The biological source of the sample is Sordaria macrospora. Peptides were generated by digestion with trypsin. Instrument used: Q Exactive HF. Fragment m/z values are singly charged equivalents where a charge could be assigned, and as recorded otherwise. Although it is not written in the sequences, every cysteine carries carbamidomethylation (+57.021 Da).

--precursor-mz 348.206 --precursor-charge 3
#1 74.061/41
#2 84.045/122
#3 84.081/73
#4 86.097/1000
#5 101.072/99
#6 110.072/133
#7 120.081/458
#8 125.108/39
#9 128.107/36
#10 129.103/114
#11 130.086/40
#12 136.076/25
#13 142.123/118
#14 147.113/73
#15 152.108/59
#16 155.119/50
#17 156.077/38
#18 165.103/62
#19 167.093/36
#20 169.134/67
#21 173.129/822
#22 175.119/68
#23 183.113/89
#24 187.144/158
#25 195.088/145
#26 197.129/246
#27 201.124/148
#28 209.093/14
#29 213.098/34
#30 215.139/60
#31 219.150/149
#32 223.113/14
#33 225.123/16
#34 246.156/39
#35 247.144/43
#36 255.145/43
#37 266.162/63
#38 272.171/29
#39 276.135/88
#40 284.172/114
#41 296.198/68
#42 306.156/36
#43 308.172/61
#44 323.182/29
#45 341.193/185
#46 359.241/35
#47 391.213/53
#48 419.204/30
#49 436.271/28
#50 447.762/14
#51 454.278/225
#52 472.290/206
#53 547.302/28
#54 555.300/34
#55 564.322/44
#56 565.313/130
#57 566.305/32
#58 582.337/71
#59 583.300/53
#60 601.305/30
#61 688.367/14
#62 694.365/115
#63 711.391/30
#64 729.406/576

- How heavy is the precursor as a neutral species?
  A neutral mass of 1041.596 Da follows from (m/z − 1.00728) × 3.

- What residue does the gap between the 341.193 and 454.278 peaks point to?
  Observed difference: 113.085. Matching residue: leucine or isoleucine (L/I). Residue mass: 113.084.

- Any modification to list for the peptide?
  None to report.

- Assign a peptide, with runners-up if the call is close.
  LTVFQLGHK
How sure: very high
Lower-ranked matches: none close

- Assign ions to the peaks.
  74.061 is y_1(2+); 84.045 is immonium Q-NH3; 84.081 is immonium K-NH3; 86.097 is immonium L/I; 101.072 is immonium Q; 110.072 is immonium H; 120.081 is immonium F; 129.103 is y_1-H2O; 130.086 is y_1-NH3; 147.113 is y_1; 167.093 is int(GH-CO); 173.129 is int(TV-CO); 183.113 is int(TV-H2O); 187.144 is a_2; 195.088 is int(GH); 197.129 is b_2-H2O; 201.124 is int(TV); 215.139 is b_2; 219.150 is int(VF-CO); 247.144 is int(VF); 266.162 is y_2-H2O; 276.135 is int(FQ); 284.172 is y_2; 296.198 is b_3-H2O; 308.172 is int(LGH); 323.182 is y_3-H2O; 341.193 is y_3; 436.271 is y_4-H2O; 454.278 is y_4; 565.313 is y_5-NH3; 582.337 is y_5; 729.406 is y_6

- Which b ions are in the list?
  b2.

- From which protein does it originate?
  Uncharacterized protein (SMACR_01282, A0A8S8ZXI4), residues 639 to 647.

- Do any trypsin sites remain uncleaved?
  No, none.

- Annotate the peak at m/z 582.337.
  The ion y_5 gives the peak at m/z 582.337; it corresponds to the last 5 residues (QLGHK), charge 1+.